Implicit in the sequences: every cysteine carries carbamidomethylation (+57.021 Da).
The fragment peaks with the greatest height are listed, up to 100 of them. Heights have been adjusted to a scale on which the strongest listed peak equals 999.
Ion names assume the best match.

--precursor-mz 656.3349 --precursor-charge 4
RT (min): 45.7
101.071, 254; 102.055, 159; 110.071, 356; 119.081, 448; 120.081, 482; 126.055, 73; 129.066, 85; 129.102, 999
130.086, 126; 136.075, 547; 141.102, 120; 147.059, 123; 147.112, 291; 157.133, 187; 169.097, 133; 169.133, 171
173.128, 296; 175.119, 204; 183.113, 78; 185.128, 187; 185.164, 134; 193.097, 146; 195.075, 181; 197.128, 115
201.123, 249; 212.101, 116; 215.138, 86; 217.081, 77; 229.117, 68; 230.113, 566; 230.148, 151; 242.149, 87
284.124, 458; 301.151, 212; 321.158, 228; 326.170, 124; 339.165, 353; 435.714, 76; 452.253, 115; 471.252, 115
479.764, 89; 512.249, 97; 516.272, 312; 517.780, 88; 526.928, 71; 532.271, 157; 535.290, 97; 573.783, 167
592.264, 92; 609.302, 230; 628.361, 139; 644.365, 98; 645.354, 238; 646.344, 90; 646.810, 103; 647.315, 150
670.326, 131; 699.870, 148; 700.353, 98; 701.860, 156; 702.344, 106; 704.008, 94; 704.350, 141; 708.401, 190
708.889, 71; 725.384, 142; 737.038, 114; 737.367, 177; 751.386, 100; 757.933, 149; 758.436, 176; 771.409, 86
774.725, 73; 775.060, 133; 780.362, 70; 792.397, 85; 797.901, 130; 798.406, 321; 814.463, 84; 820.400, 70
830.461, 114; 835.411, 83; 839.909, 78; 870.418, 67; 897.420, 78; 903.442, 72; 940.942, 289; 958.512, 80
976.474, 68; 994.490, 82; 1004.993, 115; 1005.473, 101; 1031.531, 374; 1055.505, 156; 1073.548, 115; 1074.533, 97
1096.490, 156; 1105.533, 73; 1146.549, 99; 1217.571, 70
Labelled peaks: y1 +R = 175.12; y5 = 645.35; y7 +GK = 830.46; y8 +Q = 958.51; y8^2+ = 479.76; y12^2+ = 701.86; y14^2+ +EF = 839.91; y15^2+ +D = 897.42; y16^2+ +S = 940.94; y17^2+ +K = 1004.99; y17^3+ = 670.33; y18^2+ +T = 1055.51; y18^3+ = 704.01; y19^3+ +V = 737.04; y20^3+ +I = 774.73; y21^3+ +A = 798.41; b2 +TQ = 230.11; b3 +A = 301.15; b10 = 1073.55; y8-NH3^2+ = 471.25; b2-H2O = 212.10; b3-NH3 = 284.12; Q immonium = 101.07; E immonium = 102.06; H immonium = 110.07; F immonium = 120.08; Y immonium = 136.08; y19^3+ M+1 = 737.37; y20^3+ M+1 = 775.06
Peptide matches: {"TQAIVTKSDEFSEIDQGKGYHIR": "high"}
Modified residues: none | Molecular formula: C114H180N32O39 | Theoretical neutral mass: 2621.3085 Da | Cleavages seen: 14 of 22 | Protein's organism: Homo sapiens | Observed mass: 2621.310 Da | Stretches of unproven order: T1-Q2, S12-D15, G17-K18, G19-I22

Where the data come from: Species sampled: Homo sapiens. Experimental condition: material: ejaculated spermatozoa. Protein digestion was performed with trypsin. Which fragmentation method? HCD.